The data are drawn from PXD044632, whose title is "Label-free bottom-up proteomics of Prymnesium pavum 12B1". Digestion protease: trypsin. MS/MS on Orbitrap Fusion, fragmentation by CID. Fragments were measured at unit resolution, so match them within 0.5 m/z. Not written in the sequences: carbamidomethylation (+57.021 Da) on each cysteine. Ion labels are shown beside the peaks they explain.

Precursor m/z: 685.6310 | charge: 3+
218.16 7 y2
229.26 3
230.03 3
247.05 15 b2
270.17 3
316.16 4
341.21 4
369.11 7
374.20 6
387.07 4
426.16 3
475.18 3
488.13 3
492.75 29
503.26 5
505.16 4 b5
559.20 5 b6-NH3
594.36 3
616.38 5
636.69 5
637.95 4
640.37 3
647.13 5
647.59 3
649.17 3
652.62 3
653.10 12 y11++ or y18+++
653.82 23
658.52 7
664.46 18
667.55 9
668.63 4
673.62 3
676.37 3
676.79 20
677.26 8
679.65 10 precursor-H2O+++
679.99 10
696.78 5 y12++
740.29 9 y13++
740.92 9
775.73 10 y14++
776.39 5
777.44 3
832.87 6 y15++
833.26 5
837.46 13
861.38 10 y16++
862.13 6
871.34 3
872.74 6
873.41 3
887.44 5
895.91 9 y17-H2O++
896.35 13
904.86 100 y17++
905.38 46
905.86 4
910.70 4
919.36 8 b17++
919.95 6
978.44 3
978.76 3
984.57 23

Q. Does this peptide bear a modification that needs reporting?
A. Yes. On the peptide: oxidation on M2 and oxidation on M12.

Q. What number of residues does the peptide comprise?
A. It has 19 residues.

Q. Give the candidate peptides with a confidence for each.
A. {"VM[Oxidation]SGNASSGRPM[Oxidation]AWEEDAK": "very high, 99%"}

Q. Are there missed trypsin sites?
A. No.

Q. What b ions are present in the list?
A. b2, b5 and b17.

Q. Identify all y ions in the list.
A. y2, y12, y13, y14, y15, y16 and y17.